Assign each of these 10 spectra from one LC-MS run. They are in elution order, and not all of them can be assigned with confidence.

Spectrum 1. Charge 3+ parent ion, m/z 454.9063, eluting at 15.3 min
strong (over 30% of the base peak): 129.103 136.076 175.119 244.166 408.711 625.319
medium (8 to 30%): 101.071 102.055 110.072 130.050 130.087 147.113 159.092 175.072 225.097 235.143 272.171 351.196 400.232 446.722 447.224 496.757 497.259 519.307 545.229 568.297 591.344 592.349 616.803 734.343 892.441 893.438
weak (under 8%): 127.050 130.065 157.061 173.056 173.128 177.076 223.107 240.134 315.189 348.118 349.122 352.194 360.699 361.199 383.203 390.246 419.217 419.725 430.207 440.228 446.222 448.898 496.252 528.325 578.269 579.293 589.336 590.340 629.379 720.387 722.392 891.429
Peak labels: y1 +R (175.119) | y2 +P (272.171) | y3 +Q (400.232) | y4 +K (528.325) | y5 +T (629.379) | y5++ (315.189) | y9++ (568.297) | y10++ +N (625.319) | b6 (734.343) | y3-NH3 (383.203) | y10-NH3++ (616.803) | parent-H2O+++ (448.898) | imm. Q (101.071)
Leading candidate: INQQLDTKQPR, carrying a sodium ion in place of a proton (+21.982 Da) at an undetermined site
Est. probability: 0.90
Observed mass: 1361.697 Da

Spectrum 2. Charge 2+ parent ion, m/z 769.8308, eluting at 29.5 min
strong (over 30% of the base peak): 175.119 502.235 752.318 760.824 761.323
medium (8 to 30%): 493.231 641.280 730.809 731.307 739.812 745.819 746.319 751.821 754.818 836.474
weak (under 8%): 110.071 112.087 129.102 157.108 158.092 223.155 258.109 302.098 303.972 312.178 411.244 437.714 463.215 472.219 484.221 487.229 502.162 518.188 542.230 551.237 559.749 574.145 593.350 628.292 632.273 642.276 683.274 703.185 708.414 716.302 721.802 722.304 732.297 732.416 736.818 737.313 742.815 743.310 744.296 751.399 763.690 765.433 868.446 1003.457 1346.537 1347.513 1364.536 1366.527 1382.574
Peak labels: y1 +R (175.119) | y2 +H (312.178) | y3 +V (411.244) | y6 +PSI (708.414) | y7 +G (765.433) | y8 +A (836.474) | y10++ +D(ca)E (559.749) | y11++ +Y (641.280) | b2 +QE (258.109) | b4 +YD(ca) (574.145) | b5 +E (703.185) | b12 (1364.536) | y1-H2O (157.108) | y1-NH3 (158.092) | y5-H2O (593.350) | y10-NH3++ (551.237) | y11-H2O++ (632.273) | b12-H2O (1346.537) | b12-NH3 (1347.513) | parent-H2O++ (760.824) | parent-NH3++ (761.323) | imm. H (110.071) | imm. R-NH3 (112.087)
Leading candidate: QEYDEAGPSIVHR with a calcium ion in place of two protons (+37.947 Da); the site is not settled
Est. probability: 0.90
Observed mass: 1537.647 Da

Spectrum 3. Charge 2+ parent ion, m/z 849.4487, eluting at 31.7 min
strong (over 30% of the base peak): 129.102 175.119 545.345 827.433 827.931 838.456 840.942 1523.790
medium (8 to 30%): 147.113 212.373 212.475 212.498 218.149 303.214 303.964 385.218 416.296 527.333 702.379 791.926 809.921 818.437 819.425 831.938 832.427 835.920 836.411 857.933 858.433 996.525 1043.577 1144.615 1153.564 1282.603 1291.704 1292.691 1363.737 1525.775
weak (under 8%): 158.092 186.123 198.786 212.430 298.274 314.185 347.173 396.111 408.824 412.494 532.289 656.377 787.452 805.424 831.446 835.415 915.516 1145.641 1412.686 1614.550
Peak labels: -
Leading candidate: no peptide assigned
Observed mass: 1696.883 Da

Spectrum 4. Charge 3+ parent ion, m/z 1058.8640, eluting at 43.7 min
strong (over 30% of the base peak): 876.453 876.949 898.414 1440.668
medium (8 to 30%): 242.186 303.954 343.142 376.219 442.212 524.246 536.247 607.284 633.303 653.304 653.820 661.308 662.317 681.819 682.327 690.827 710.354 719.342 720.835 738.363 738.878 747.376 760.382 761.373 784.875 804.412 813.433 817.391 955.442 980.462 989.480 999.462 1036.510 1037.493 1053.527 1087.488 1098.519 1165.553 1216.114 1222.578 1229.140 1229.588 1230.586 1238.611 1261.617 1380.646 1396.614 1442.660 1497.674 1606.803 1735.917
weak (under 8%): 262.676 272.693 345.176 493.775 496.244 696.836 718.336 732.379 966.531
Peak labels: y3 +TQK (376.219) | y4 +C(cam) (536.247) | y5 +A (607.284) | y8 +PGH (898.414) | y9 +T (999.462) | y10 +V (1098.519) | y11 +M (1229.588) | y13 +PN (1440.668) | y13++ (720.835) | y14++ +K (784.875) | y22++ (1229.140) | b5 (524.246) | b6 +H(cam) (718.336) | b7 +V (817.391) | b8 +Y (980.462) | b10 +LE (1222.578) | b12 +GT (1380.646) | b12++ (690.827) | b13++ +L (747.376) | b14 +L (1606.803) | b22++ (1216.114) | b11-H2O (1261.617) | b12-H2O++ (681.819) | b13-H2O++ (738.363) | internal-LK (242.186) | internal-PNM (343.142) | internal-PNMV (442.212) | b12-H2O++ isotope (682.327) | y11 isotope (1230.586)
Leading candidate: ALSDHH(cam)VYLEGTLLKPNMVTPGHAC(cam)TQK
Est. probability: 0.65
Competing matches: ALSDH(cam)HVYLEGTLLKPNMVTPGHAC(cam)TQK, probability 0.05
These differ only in where the modification sits.
Observed mass: 3173.570 Da

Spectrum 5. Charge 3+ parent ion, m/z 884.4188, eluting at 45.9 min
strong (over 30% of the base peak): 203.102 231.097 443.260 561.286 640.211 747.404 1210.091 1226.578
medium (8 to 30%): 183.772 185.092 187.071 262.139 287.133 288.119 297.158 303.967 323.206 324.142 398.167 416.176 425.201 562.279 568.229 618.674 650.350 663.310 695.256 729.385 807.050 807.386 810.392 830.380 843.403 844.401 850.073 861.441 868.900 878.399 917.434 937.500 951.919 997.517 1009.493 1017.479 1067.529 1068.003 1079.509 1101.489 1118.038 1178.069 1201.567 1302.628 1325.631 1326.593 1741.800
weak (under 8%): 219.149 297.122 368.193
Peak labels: y2 +DK (262.139) | y3 +Y (425.201) | y5 +PK (650.350) | y6 +P (747.404) | y7 +N (861.441) | y9 +SM (1079.509) | y10 +F (1226.578) | y11 +V (1325.631) | y18++ (1068.003) | b2 +TE (231.097) | b3 +G (288.119) | b5 +GA (416.176) | b13 (1326.593) | b16++ +VFS (830.380) | y6-H2O (729.385) | b5-H2O (398.167) | a2 (203.102) | parent-H2O+++ (878.399) | internal-GGAT (287.133) | internal-PPK (323.206)
Leading candidate: TEGGATVTVKDDQVFSMNPPKYDK with an aluminium ion in place of three protons (+23.958 Da); the site is not settled
Est. probability: 0.90
Protein match: Myosin-4 (Myh4, Q5SX39)
Observed mass: 2650.235 Da

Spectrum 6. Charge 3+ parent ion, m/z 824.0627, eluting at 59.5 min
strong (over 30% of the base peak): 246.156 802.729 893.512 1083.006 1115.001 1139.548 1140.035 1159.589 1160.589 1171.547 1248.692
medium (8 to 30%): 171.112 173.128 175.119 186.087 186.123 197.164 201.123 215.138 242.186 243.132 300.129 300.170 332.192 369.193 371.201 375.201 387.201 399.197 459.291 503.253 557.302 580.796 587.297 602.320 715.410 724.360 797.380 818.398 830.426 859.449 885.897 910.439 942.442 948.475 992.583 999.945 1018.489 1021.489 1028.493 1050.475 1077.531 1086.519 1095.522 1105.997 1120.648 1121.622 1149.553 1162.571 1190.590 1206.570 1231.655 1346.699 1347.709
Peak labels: y1 +R (175.119) | y2 +A (246.156) | y3 +E (375.201) | y4 +Q (503.253) | y5 +V (602.320) | y6 +I (715.410) | y7 +D (830.426) | y15++ (885.897) | y16++ +I (942.442) | y17++ +D (999.945) | y18++ +T (1050.475) | y19++ +E (1115.001) | y20++ +L (1171.547) | b2 +KL (242.186) | b5 +ETD (587.297) | y4-H2O++ (243.132) | y16-CH4SO++ (910.439) | y19-CH4SO++ (1083.006) | y19-H2O++ (1105.997) | y20-CH4SO++ (1139.548) | b20-NH3++ (1140.035) | parent-CH4SO+++ (802.729) | parent-NH3+++ (818.398)
Leading candidate: KLETDISQIQGEM(ox)EDIVQEAR + a sodium ion in place of a proton (+21.982 Da) (site open)
Est. probability: 0.90
Observed mass: 2469.166 Da

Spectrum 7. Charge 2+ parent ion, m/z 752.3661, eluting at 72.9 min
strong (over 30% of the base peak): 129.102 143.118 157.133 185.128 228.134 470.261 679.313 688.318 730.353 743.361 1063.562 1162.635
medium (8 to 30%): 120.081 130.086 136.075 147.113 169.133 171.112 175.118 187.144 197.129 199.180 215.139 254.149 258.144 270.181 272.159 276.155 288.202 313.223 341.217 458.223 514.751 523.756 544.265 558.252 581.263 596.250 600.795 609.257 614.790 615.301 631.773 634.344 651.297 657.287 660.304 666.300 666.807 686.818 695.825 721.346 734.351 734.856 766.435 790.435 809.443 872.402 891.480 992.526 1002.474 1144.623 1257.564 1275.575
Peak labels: -
Leading candidate: no reliable match
Observed mass: 1502.718 Da

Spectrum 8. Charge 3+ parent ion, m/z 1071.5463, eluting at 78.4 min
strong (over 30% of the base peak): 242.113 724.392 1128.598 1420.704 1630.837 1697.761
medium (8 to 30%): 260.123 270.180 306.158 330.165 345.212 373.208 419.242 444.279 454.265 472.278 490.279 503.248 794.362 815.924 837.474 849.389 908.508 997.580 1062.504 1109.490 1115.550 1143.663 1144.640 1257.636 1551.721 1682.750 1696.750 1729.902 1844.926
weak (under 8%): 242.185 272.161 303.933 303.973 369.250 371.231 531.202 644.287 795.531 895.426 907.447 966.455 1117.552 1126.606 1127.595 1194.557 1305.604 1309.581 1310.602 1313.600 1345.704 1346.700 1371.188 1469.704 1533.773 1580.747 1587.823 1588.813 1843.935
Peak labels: y2 +MR (306.158) | y3 +I (419.242) | y4 +A (490.279) | y6 +PH (724.392) | y7 +L (837.474) | y8 +A (908.508) | y10 +GY (1128.598) | y11 +E (1257.636) | y12 +Y (1420.704) | y13 +I (1533.773) | y14 +P (1630.837) | y14++ (815.924) | y15 +V (1729.902) | y16 +N (1843.935) | y25++ (1371.188) | b3 +TTG (260.123) | b4 +I (373.208) | b5 +V (472.278) | b12 (1115.550) | y24-H2O++ (1305.604) | b3-H2O (242.113) | b5-H2O (454.265) | b21-H2O++ (1062.504) | a4 (345.212) | a5 (444.279) | internal-GIV (270.180) | internal-TGI (272.161) | internal-PIYE (503.248) | y16 isotope (1844.926)
Leading candidate: TTGIVLDSGDGVTH(ox)NVPIYEGYALPHAIMR
Est. probability: 0.70
Observed mass: 3211.617 Da

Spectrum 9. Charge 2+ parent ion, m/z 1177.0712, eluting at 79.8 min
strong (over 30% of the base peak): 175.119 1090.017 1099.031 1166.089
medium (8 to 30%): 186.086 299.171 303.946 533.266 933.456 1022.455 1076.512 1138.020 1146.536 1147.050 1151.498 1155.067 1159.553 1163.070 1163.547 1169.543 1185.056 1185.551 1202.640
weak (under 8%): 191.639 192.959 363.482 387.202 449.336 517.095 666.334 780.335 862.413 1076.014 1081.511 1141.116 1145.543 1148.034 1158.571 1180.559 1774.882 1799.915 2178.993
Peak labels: y1 +R (175.119) | y4 +QTE (533.266) | y7 +SLE (862.413) | y8 +A (933.456) | y10 +LR (1202.640) | b2 +AN (186.086) | b3 +L (299.171) | b7 (780.335) | b9 +IE (1022.455) | b10 +E (1151.498) | b19 (2178.993) | b19++ (1090.017) | y3-H2O (387.202) | y18-NH3++ (1076.014) | b19-NH3++ (1081.511) | y18-NH3++ isotope (1076.512)
Leading candidate: ANLMQAEIEELRASLEQTER with a sodium ion in place of a proton (+21.982 Da); the site is not settled
Est. probability: 0.40
Observed mass: 2352.128 Da

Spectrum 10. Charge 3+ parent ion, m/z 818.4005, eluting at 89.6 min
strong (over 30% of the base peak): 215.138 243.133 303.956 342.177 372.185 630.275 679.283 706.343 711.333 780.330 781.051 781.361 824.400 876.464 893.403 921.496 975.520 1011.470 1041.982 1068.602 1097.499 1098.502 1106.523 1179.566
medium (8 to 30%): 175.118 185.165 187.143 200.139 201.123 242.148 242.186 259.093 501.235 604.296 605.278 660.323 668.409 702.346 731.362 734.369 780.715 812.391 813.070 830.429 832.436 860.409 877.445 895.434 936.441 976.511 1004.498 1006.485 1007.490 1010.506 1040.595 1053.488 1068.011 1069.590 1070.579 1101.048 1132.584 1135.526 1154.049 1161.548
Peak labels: y18++ (1041.982) | y19++ +E (1106.523) | b2 +IK (242.186) | b9 (1070.579) | b17++ (1011.470) | b18++ +L (1068.011) | b20++ +TA (1154.049) | y2-H2O (200.139) | y2-NH3 (201.123) | y19-H2O++ (1097.499) | y20-H2O++ (1161.548) | parent-H2O+++ (812.391)
Leading candidate: IKELTERAEDEEEINAELTAK, carrying a sodium ion in place of a proton (+21.982 Da) at an undetermined site
Est. probability: 0.40
Observed mass: 2452.180 Da

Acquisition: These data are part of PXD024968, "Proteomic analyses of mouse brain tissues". Sample origin: Mus musculus. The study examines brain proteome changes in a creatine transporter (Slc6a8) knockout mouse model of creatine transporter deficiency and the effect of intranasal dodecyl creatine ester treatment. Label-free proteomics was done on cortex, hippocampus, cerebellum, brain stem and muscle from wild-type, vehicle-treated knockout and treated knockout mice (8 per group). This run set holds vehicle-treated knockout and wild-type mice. The protease here was trypsin. Measured on Q Exactive HF (HCD).